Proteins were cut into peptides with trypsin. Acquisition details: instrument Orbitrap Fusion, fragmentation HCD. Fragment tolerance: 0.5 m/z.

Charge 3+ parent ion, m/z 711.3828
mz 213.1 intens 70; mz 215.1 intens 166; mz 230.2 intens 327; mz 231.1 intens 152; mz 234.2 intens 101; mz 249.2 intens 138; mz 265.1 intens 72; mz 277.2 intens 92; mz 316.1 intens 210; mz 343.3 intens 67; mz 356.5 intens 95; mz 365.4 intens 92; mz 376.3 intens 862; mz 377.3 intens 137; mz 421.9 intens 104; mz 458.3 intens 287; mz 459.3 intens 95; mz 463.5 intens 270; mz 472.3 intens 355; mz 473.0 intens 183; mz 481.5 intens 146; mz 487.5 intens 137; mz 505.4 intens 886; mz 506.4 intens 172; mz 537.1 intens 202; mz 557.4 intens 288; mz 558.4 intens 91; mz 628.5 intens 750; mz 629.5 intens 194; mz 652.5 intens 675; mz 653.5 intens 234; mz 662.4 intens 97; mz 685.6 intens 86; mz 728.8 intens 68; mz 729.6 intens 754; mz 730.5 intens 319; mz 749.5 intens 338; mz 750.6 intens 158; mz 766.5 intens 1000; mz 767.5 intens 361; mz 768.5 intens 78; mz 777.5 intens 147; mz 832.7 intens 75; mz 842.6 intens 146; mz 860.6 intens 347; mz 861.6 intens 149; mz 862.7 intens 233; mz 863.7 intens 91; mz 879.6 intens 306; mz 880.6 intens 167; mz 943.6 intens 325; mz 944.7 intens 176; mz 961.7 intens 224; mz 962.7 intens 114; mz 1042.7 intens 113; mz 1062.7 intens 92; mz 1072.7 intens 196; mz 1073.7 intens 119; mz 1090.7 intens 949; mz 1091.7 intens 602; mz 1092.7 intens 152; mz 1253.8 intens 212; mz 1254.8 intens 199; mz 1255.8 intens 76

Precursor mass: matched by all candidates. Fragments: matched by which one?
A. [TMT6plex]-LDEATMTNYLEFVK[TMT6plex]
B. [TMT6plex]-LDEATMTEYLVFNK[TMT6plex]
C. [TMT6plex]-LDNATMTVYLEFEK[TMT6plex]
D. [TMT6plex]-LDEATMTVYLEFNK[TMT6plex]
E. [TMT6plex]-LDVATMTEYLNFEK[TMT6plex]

Option E: [TMT6plex]-LDVATMTEYLNFEK[TMT6plex].

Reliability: very high, 99%
Fragment ions: 343.3 (b1+), 376.3 (y1+), 377.3 (y1+ isotope), 458.3 (b2+), 459.3 (b2+ isotope), 472.3 (b7-H2O++), 481.5 (b7++), 487.5 (y2-H2O+), 505.4 (y2+), 506.4 (y2+ isotope), 537.1 (b8-H2O++), 557.4 (b3+), 558.4 (b3+ isotope), 628.5 (b4+), 629.5 (b4+ isotope), 652.5 (y3+), 653.5 (y3+ isotope), 729.6 (b5+), 730.5 (b5+ isotope), 749.5 (y4-NH3+), 750.6 (y4-NH3+ isotope), 766.5 (y4+), 767.5 (y4+ isotope), 832.7 (a6+), 842.6 (b6-H2O+), 860.6 (b6+), 879.6 (y5+), 880.6 (y5+ isotope), 943.6 (b7-H2O+), 944.7 (b7-H2O+ isotope), 961.7 (b7+), 962.7 (b7+ isotope), 1042.7 (y6+), 1090.7 (b8+), 1091.7 (b8+ isotope), 1253.8 (b9+), 1254.8 (b9+ isotope)